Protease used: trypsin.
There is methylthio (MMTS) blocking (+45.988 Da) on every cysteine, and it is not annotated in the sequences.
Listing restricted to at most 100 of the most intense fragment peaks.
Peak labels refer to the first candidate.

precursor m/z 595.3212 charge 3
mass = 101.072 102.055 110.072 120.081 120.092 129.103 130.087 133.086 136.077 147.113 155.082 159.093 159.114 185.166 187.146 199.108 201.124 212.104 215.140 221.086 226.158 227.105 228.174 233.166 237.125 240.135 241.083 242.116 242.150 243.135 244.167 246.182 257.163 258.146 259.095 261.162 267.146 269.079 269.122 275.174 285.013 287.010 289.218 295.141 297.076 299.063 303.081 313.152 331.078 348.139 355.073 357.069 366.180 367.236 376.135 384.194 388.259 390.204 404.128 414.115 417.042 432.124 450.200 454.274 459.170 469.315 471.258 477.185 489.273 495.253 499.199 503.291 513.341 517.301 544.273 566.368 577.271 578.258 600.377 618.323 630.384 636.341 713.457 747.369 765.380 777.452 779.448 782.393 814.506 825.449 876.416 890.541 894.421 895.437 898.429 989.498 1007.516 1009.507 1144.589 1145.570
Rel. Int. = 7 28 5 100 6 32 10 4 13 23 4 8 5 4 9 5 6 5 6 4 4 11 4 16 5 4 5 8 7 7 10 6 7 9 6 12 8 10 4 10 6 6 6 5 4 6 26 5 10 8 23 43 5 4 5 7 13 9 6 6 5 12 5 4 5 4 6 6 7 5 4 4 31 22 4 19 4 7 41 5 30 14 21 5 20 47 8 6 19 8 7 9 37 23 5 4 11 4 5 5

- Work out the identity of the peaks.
  y1 = 147.113, y2 = 275.174, y3 = 388.259, y4 = 517.301, y5 = 630.384, y6 = 777.452, y7 = 890.541, b5 = 489.273, b6 = 636.341, b7 = 765.380, b8 = 894.421, b9 = 1007.516, y1-H2O = 129.103, y1-NH3 = 130.087, y2-H2O = 257.163, y2-NH3 = 258.146, b5-H2O = 471.258, b6-H2O = 618.323, b7-H2O = 747.369, b8-H2O = 876.416, b9-H2O = 989.498, b9-H2O++ = 495.253, int. ELF = 390.204, int. ELFL = 503.291, imm. Q = 101.072, imm. E = 102.055, imm. F = 120.081

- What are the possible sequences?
  KTATSFEELFLEIQK
Assignment confidence: almost certain, 99%